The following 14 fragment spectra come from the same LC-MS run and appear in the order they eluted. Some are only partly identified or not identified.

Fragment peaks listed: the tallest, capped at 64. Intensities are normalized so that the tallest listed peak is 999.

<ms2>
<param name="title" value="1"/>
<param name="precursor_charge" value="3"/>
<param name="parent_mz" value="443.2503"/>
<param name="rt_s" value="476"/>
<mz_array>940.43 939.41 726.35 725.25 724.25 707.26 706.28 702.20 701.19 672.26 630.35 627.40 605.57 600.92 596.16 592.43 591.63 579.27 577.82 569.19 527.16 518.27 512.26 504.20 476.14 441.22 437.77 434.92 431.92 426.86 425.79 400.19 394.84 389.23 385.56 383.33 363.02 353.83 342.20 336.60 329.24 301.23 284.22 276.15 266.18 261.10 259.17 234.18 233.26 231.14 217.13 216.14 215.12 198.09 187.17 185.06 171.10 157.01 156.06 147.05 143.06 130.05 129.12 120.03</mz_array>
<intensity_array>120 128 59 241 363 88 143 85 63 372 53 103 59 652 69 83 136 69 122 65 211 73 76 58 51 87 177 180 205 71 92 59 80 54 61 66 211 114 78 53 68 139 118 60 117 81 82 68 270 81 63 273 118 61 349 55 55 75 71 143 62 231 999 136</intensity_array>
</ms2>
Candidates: {"KFISKPN[Deamidated]EVHK": "98%"}
PTMs: deamidation on N7
Monoisotopic mass: 1326.7296 Da
Precursor mass error: -0.4 ppm
Matched intensity: 35%
Peaks accounted for: 129.12 [y1-18]; 724.25 [y6]; 527.16 [y9^2]; 363.02 [y6^2]; 147.05 [y1]; 120.03 [Imm-F]; 939.41 [y8]; 284.22 [y2]; 266.18 [y2-18]; 353.83 [y6-18^2]; 627.40 [y5]; 259.17 [b2-17]; 512.26 [y4]; 383.33 [y3]; 701.19 [b6]; 276.15 [b2]; 389.23 [b3]; 476.14 [b4]

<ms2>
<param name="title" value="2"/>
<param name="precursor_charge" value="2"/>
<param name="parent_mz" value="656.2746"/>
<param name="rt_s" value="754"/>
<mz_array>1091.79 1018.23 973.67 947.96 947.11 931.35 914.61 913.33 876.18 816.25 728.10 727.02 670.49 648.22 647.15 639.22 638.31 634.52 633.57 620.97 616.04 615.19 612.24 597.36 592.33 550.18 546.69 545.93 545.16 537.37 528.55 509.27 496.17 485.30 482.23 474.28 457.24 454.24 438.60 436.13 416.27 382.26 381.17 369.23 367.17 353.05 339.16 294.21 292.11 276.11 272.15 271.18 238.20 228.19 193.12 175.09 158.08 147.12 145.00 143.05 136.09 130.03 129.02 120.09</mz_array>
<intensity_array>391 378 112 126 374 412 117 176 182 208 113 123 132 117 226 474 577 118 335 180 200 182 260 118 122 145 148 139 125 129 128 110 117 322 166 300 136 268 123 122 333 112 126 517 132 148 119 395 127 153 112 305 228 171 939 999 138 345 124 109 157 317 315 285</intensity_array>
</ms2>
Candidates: {"[Carbamidomethyl]-YC[Carbamidomethyl]DHENAAFK": "85%"}
PTMs: carbamidomethylation on the N-terminus and carbamidomethylation on C2
Monoisotopic mass: 1310.5350 Da
Precursor mass error: -0.3 ppm
Matched intensity: 39%
Peaks accounted for: 193.12 [a1]; 931.35 [y8]; 294.21 [y2]; 1018.23 [b8]; 947.11 [b7]; 147.12 [y1]; 129.02 [y1-18]; 474.28 [b7^2]; 120.09 [Imm-F]; 647.15 [prec-18^2]; 816.25 [y7]; 876.18 [b6]; 615.19 [b4-18]; 913.33 [y8-18]; 136.09 [Imm-Y]; 276.11 [y2-18 or y5^2]; 353.05 [a2]; 550.18 [y5]; 381.17 [b2]; 947.96 [b7 iso1]; 436.13 [y4]; 496.17 [b3]

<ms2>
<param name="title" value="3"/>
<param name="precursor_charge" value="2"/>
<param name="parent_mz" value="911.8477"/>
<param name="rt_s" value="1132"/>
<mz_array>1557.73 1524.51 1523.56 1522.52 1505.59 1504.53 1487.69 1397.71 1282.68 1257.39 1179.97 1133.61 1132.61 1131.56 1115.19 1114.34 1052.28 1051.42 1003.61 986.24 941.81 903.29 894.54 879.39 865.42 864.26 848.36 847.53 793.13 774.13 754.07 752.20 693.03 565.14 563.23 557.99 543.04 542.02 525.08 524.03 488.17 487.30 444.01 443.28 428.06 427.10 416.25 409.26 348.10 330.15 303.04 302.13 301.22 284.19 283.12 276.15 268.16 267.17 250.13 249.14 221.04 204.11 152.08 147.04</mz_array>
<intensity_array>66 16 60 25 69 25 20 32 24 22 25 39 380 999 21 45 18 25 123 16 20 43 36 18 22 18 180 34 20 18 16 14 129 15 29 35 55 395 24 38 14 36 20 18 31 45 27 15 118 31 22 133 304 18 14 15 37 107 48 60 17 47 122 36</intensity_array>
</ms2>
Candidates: {"EHC[Carbamidomethyl]DTEGEADDFDPGK via the M+1 peak": "99%"}
PTMs: carbamidomethylation on C3
Monoisotopic mass: 1820.6795 Da
Matched intensity: 26%
Peaks accounted for: 542.02 [b4]; 301.22 [y3]; 267.17 [b2]; 249.14 [b2-18]; 543.04 [b4 iso1]; 204.11 [y2]; 427.10 [b3]; 524.03 [b4-18]; 147.04 [y1]; 563.23 [y5]; 416.25 [y4]; 284.19 [y3-17]; 283.12 [y3-18]

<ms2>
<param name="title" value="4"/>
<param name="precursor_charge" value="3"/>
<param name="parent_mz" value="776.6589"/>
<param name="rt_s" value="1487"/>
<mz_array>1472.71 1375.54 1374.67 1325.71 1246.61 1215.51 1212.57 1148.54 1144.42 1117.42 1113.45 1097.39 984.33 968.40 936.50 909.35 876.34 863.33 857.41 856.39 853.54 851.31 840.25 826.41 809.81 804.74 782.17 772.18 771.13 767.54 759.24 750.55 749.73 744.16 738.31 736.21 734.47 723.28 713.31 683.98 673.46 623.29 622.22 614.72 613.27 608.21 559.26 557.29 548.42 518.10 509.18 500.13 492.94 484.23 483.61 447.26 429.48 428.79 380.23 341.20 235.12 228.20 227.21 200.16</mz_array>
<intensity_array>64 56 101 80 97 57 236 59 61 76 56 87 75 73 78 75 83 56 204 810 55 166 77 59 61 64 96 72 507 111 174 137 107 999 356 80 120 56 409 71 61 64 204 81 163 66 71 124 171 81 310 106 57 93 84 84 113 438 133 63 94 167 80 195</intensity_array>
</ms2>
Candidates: {"C[Carbamidomethyl]RNS[Phospho]IASC[Carbamidomethyl]ADEQPHIGNYR": "80%", "C[Carbamidomethyl]RNSIAS[Phospho]C[Carbamidomethyl]ADEQPHIGNYR": "10%"}
Localization is not certain.
Peaks accounted for (first sequence): 744.16 [prec-98^3]; 856.39 [y7]; 428.79 [y7^2]; 509.18 [y4]; 857.41 [y7 iso1]; 622.22 [y5]; 759.24 [y6]; 548.42 [y9-18^2]; 851.31 [b7-18]; 613.27 [b5-98]; 380.23 [y6^2]; 557.29 [y9^2]; 500.13 [b4-98]; 782.17 [b6]; 614.72 [y10^2]; 736.21 [b13-98^2]; 1117.42 [b10-98]; 984.33 [y8]; 559.26 [b10-98^2]; 608.21 [b10^2]; 623.29 [y5 iso1]; 1472.71 [b12]; 804.74 [b14-98^2]; 809.81 [y14^2]; 1215.51 [b10]; 492.94 [y8^2]; 723.28 [y18^3]; 1113.45 [y9]

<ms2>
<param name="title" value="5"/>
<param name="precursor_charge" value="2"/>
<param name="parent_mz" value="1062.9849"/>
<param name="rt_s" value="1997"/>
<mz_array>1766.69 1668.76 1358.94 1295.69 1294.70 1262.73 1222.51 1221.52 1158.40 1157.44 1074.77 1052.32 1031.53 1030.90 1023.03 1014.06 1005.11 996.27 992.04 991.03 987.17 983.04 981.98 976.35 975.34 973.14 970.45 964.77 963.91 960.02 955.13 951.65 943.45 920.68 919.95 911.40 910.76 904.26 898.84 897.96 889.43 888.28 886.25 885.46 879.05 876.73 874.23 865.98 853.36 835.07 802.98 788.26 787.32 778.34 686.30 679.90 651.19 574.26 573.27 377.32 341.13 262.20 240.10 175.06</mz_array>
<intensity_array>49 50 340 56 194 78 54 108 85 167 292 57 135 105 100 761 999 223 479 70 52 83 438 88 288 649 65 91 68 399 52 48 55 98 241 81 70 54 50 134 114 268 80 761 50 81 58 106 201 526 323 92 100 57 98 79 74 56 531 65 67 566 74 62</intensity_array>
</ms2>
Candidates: {"STS[Phospho]TPNVHM[Oxidation]VSTTLPVDSR": "55%", "S[Phospho]TSTPNVHM[Oxidation]VSTTLPVDSR": "20%", "STST[Phospho]PNVHM[Oxidation]VSTTLPVDSR": "20%"}
Localization is not certain.
Peaks accounted for (first sequence): 885.46 [y16^2]; 1014.06 [prec-98^2]; 262.20 [y2]; 573.27 [y5]; 835.07 [y15^2]; 960.02 [y17-18^2]; 1358.94 [y12]; 1074.77 [y10]; 975.34 [y9]; 888.28 [y8]; 919.95 [y17-98^2]; 889.43 [y8 iso1]; 1221.52 [y11]; 865.98 [b16-18^2]; 787.32 [y7]; 686.30 [y6]; 976.35 [y9 iso1]; 679.90 [y12^2]; 651.19 [b6-17]; 377.32 [y3]; 970.45 [y18-98^2]; 175.06 [y1]; 1052.32 [b10-98]; 574.26 [y5 iso1]; 1222.51 [y11 iso1]; 904.26 [b8]; 1668.76 [y15]

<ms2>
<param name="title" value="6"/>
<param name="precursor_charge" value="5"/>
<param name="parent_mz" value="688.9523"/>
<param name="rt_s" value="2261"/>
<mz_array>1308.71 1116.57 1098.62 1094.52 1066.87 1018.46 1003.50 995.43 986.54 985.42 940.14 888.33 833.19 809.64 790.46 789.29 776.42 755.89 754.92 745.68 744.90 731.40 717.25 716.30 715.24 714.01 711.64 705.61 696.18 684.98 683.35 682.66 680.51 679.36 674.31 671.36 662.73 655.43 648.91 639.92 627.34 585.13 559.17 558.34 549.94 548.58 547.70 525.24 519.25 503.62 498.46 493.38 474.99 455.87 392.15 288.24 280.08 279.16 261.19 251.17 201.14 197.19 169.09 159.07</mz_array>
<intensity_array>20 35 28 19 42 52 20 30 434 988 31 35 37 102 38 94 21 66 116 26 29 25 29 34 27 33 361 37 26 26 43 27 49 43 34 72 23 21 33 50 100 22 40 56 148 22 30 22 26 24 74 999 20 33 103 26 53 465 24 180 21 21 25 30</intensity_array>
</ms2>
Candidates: {"RQPQEGIWVLTPPSGEGVSGPVTEHSGEQRPK via the M+1 peak": "85%"}
PTMs: none
Monoisotopic mass: 3438.7280 Da
Matched intensity: 31%
Peaks accounted for: 493.38 [b4-17]; 711.64 [y21^3 or y13^2]; 754.92 [y14^2]; 809.64 [b7]; 498.46 [b8^2]; 833.19 [y16^2]; 159.07 [Imm-W]; 995.43 [b8]; 1308.71 [b11]; 1094.52 [b9]

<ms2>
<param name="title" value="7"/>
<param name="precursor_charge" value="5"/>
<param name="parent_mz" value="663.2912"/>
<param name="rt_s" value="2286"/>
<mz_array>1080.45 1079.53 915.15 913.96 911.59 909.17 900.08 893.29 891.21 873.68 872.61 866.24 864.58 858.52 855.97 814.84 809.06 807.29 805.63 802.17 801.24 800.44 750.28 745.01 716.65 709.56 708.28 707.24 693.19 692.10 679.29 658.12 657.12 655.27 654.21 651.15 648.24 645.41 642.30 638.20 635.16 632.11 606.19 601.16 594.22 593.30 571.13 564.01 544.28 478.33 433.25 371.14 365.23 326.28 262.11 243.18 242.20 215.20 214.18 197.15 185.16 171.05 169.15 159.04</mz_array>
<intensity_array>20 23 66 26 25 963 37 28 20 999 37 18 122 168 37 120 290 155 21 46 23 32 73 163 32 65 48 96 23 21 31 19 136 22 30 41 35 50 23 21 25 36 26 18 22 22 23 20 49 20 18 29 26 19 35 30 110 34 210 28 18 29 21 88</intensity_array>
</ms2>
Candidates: unknown

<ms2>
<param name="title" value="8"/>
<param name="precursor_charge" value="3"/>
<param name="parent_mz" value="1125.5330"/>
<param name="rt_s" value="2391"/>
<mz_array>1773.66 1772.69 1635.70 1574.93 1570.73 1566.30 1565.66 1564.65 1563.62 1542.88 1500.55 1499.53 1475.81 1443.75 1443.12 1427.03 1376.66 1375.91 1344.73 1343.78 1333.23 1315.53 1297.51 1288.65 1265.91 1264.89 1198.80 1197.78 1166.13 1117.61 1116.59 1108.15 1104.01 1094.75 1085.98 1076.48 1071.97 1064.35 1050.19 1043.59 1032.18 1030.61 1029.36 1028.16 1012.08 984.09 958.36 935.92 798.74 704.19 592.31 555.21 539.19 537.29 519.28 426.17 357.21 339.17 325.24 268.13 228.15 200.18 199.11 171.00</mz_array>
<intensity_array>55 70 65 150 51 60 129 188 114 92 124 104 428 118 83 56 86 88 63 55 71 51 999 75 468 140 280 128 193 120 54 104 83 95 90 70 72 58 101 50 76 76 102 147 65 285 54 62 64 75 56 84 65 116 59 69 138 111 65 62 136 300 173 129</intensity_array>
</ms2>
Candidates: {"NLPTPTSAPTPGLAQGVHAPSTC[Carbamidomethyl]SYM[Oxidation]EATASSR via the M+1 peak": "85%"}
PTMs: carbamidomethylation on C23 and oxidation on M26
Monoisotopic mass: 3372.5715 Da
Matched intensity: 25%
Peaks accounted for: 1475.81 [a16]; 200.18 [a2]; 1564.65 [y31-18^2]; 228.15 [b2]; 1197.78 [y23^2]; 1117.61 [b12-17]; 1563.62 [y14]; 1375.91 [y27^2]; 426.17 [b4]; 325.24 [b3]; 798.74 [y23^3]; 935.92 [y17^2]; 1064.35 [y20^2]; 1427.03 [b28^2]; 592.31 [y6]; 1116.59 [b12-18]

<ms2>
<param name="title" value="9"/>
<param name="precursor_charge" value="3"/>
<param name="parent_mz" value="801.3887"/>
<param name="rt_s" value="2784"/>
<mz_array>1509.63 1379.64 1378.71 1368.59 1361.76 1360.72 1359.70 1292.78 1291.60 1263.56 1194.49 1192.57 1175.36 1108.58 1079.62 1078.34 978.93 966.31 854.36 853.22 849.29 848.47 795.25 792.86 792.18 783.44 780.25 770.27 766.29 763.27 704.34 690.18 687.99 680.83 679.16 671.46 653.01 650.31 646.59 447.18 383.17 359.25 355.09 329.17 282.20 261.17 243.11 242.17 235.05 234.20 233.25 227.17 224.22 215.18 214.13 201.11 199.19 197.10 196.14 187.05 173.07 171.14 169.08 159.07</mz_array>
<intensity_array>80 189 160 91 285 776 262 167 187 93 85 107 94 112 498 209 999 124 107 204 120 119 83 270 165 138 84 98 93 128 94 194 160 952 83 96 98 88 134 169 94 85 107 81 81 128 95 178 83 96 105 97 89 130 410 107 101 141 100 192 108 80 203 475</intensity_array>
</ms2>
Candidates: {"SVTGTPYWMSPEVISGEGYGRK via the M+1 peak": "99%"}
PTMs: none
Monoisotopic mass: 2400.1420 Da
Matched intensity: 32%
Peaks accounted for: 978.93 [y17^2]; 159.07 [Imm-W]; 853.22 [y8]; 169.08 [b2-18]; 690.18 [y13^2]; 187.05 [b2]; 1291.60 [y12]; 1292.78 [y12 iso1]; 1378.71 [y13]; 646.59 [y12^2]; 966.31 [y9]; 848.47 [y15^2]; 355.09 [y6^2]; 854.36 [y8 iso1]; 766.29 [y7]; 1194.49 [y11]; 795.25 [prec-18^3]; 1509.63 [y14]

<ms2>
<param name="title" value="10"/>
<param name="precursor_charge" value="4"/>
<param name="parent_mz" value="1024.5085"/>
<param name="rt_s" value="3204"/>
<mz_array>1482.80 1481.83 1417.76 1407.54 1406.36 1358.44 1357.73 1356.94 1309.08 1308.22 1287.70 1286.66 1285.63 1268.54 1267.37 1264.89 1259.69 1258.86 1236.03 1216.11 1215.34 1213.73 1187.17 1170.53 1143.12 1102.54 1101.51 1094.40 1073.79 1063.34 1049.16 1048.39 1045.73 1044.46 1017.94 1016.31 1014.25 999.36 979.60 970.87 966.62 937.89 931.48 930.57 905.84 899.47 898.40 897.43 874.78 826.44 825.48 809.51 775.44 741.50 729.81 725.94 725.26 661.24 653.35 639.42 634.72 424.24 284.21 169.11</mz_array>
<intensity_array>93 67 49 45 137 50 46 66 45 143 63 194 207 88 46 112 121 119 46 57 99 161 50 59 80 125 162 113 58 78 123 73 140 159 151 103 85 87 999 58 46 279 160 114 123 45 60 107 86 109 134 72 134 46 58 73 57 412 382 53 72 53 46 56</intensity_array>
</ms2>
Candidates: {"RGPLSQNGSFGPSPVSGGEC[Carbamidomethyl]S[Phospho]PPLTVEPPVRPLSATLNR": "40%", "RGPLSQNGSFGPSPVS[Phospho]GGEC[Carbamidomethyl]SPPLTVEPPVRPLSATLNR": "25%"}
Localization is not certain.
Peaks accounted for (first sequence): 661.24 [y6]; 1285.63 [b13]; 1286.66 [b13 iso1]; 1101.51 [b11]; 1044.46 [b10]; 1017.94 [y29^3]; 825.48 [y15^2]; 1102.54 [b11 iso1]; 1258.86 [y24-98^2]; 930.57 [y17^2]; 897.43 [b9]; 1215.34 [y23-98^2 or b24-17^2]; 1268.54 [b13-17]; 1063.34 [y31-98^3]; 1481.83 [b15]; 898.40 [b9 iso1]; 1170.53 [a12]; 639.42 [b6]; 424.24 [b4]; 741.50 [b15^2]

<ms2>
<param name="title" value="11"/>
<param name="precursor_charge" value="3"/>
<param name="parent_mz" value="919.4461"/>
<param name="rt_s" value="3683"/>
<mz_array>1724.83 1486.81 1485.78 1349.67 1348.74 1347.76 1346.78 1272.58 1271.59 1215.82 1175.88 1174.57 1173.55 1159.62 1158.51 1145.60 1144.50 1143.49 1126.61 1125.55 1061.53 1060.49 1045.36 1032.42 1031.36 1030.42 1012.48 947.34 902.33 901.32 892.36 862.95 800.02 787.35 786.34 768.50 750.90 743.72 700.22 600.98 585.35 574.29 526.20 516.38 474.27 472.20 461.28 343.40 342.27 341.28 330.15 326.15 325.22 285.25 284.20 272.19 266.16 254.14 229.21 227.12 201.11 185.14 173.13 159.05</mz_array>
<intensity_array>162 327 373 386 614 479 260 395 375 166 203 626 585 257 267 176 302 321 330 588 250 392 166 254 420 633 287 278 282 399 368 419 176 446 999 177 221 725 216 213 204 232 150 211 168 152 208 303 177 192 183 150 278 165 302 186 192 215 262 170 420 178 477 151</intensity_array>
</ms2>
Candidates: {"KYDLES[Phospho]ASAILPSSAIEDPDLGSLGK": "70%", "KYDLESAS[Phospho]AILPSSAIEDPDLGSLGK": "20%"}
Localization is not certain.
Peaks accounted for (first sequence): 786.34 [y8]; 743.72 [y15^2]; 1030.42 [y10]; 1125.55 [y11-18]; 1173.55 [b11-98]; 787.35 [y8 iso1]; 1031.36 [y10 iso1]; 901.32 [y9]; 1060.49 [b10-98]; 1271.59 [b11]; 1485.78 [y15]; 892.36 [y18^2]; 1126.61 [y11-18 iso1]; 1486.81 [y15 iso1]; 1143.49 [y11]; 1012.48 [y10-18]; 902.33 [y9 iso1]; 947.34 [b9-98]; 325.22 [b5^2]; 1158.51 [b10]; 1061.53 [b10-98 iso1]; 574.29 [y6]; 461.28 [y5]; 1175.88 [y23^2]; 800.02 [y16^2]; 474.27 [b9-98^2]; 1045.36 [b9]; 159.05 [y3^2]

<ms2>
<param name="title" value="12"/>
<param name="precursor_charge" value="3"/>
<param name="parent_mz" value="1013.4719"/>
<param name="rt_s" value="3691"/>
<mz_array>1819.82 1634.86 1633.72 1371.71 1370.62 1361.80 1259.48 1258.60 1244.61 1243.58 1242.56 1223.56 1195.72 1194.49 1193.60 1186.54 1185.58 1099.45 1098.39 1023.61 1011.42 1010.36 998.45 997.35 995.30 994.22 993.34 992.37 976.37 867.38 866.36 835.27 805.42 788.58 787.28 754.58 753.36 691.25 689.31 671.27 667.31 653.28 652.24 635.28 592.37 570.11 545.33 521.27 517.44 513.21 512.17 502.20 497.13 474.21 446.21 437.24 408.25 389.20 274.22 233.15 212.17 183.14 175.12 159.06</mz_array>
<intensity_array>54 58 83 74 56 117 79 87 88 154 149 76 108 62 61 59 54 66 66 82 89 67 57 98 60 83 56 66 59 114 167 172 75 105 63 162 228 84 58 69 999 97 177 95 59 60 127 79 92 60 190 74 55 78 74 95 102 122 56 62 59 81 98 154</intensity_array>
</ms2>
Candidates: {"PYQGVGSSSM[Oxidation]PLWDFQGSTMLTSQYVR": "99%"}
PTMs: oxidation on M10
Monoisotopic mass: 3037.3950 Da
Precursor mass error: -0.4 ppm
Matched intensity: 39%
Peaks accounted for: 753.36 [y6]; 652.24 [y5]; 835.27 [b15^2 or a9]; 866.36 [y7]; 159.06 [Imm-W]; 1242.56 [y11]; 545.33 [b5]; 389.20 [b3]; 867.38 [y7 iso1]; 997.35 [y8]; 175.12 [y1]; 653.28 [y5 iso1]; 635.28 [y5-17]; 437.24 [y3]; 446.21 [b4]; 671.27 [b7-18]; 1010.36 [b10]; 1098.39 [y9]; 992.37 [b10-18]; 1194.49 [b22^2]; 233.15 [a2]; 689.31 [b7]; 998.45 [y8 iso1]; 1370.62 [y12]; 274.22 [y2]; 1185.58 [y10]

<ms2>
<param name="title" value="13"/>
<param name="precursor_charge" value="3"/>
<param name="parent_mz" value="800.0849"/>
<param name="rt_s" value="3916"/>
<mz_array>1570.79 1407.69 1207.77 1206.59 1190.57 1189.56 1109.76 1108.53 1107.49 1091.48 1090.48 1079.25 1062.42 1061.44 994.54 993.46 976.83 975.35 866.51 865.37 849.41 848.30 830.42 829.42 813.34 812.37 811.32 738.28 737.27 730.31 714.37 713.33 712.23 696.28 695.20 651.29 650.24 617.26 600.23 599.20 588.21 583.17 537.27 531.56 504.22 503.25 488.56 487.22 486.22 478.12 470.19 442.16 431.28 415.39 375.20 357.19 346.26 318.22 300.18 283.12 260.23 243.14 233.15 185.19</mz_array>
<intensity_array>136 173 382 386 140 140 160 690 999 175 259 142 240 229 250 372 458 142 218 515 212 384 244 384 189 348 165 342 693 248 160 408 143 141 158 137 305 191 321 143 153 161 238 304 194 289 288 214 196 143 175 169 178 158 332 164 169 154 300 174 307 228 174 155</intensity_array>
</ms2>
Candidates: {"NGQGFILVYSLVNQQSFQDIK": "99%"}
PTMs: none
Monoisotopic mass: 2397.2329 Da
Precursor mass error: +0.0 ppm
Matched intensity: 64%
Peaks accounted for: 1107.49 [y9]; 737.27 [y6]; 1108.53 [y9 iso1]; 865.37 [y7]; 713.33 [b7-17]; 1206.59 [y10]; 829.42 [b8]; 993.46 [y8]; 812.37 [b8-17]; 738.28 [y6 iso1]; 375.20 [y3]; 600.23 [b6-17]; 260.23 [y2]; 650.24 [y5]; 300.18 [b3]; 503.25 [y4]; 1090.48 [y9-17]; 994.54 [y8 iso1]; 730.31 [b7]; 830.42 [b8 iso1]; 243.14 [y2-17]; 866.51 [y7 iso1]; 487.22 [b5-17]; 486.22 [b5-18 or y4-17]; 617.26 [b6]; 813.34 [b8-17 iso1]; 1091.48 [y9-17 iso1]; 283.12 [b3-17]; 811.32 [b8-18]; 357.19 [b4 or y3-18]; 714.37 [b7-17 iso1]; 415.39 [b8^2]; 599.20 [b6-18]; 1189.56 [y10-17]; 651.29 [y5 iso1]

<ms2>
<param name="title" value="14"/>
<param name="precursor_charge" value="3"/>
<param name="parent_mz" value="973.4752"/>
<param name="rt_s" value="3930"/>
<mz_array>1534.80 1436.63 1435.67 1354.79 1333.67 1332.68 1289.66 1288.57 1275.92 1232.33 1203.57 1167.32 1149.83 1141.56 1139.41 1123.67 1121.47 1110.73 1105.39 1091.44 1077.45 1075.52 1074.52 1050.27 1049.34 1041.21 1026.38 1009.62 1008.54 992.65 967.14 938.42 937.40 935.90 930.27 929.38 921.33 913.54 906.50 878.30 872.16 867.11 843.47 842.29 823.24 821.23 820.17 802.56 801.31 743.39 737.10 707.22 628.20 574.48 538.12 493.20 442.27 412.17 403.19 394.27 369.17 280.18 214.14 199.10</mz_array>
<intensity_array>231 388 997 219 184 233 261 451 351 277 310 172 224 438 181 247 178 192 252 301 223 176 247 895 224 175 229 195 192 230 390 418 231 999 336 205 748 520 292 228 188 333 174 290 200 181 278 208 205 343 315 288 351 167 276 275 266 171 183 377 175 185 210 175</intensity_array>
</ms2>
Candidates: {"LPGTSGC[Carbamidomethyl]FPC[Carbamidomethyl]PLNALEEHNFLFQLR via the M+1 peak": "55%", "LPGTSGC[Carbamidomethyl]FPC[Carbamidomethyl]PLNALEEHN[Deamidated]FLFQLR": "20%", "LPGTSGC[Carbamidomethyl]FPC[Carbamidomethyl]PLN[Deamidated]ALEEHNFLFQLR": "15%"}
A deamidated peptide is hard to tell from a heavier isotope of the unmodified one.
Peaks accounted for (first sequence): 935.90 [y24^3]; 921.33 [y15^2]; 913.54 [b17-18^2]; 967.14 [prec-18^3]; 737.10 [b14^2]; 1203.57 [y9]; 820.17 [b8]; 1074.52 [y8]; 1332.68 [y10]; 937.40 [y7]; 1049.34 [y17^2 or a10]; 1077.45 [b10]; 823.24 [y6]; 1333.67 [y10 iso1]; 821.23 [b8 iso1]; 1121.47 [b20^2]; 1075.52 [y8 iso1]; 369.17 [b4]; 412.17 [y6^2]

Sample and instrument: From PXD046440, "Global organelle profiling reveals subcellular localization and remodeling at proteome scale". The study covers Homo sapiens and Human coronavirus OC43. The study maps the subcellular location of human proteins by immuno-capture of organelles and subcellular structures from HEK293 cells carrying CRISPR-introduced endogenous tags, followed by mass spectrometry. It also profiles how protein localization changes after infection with coronavirus OC43. A centrifugation-based nuclear/organelle/cytosol fractionation complements the immunoprecipitations. The sample: strain: HEK293; material: cells. Enzyme used for proteolysis: trypsin. Recorded with HCD fragmentation (instrument: Orbitrap Fusion Lumos). MS2 resolution: low (0.5 m/z tolerance).